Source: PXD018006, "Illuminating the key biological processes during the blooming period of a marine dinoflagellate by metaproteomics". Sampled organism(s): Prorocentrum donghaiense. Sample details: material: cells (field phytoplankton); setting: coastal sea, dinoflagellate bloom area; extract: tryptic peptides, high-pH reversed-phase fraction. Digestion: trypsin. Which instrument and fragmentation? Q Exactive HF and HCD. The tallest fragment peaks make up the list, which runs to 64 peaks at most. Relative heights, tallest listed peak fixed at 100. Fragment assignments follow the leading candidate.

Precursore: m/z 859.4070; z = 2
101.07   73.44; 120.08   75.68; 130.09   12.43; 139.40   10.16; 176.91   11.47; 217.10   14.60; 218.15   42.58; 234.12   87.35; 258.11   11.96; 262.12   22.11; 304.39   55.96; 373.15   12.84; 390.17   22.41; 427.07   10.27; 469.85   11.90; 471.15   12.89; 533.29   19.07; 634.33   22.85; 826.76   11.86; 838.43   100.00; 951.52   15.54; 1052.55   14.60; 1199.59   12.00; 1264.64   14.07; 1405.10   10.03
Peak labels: 101.07 (imm. Q); 120.08 (imm. F); 130.09 (y1-NH3+); 218.15 (y2+); 234.12 (a2+); 258.11 (internal-QE); 262.12 (b2+); 373.15 (b3-NH3+); 390.17 (b3+); 533.29 (y5+); 634.33 (y6+); 838.43 (y8+); 951.52 (y9+); 1052.55 (y10+); 1199.59 (y11+); 1264.64 (y12-CH4SO+)
Match: NFQEM[Oxidation]TLGFTSDIAK, probability 0.99
PTMs: oxidation on M5
Elemental formula: C75H116N18O26S
Calculated mass: 1716.8029 Da
Error: -2.0 ppm
Matched intensity: 79%
Bond coverage: 9 of 14
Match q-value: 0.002
Order not fixed by the main ion series: N1-F2, G8-F9, S11-I13, A14-K15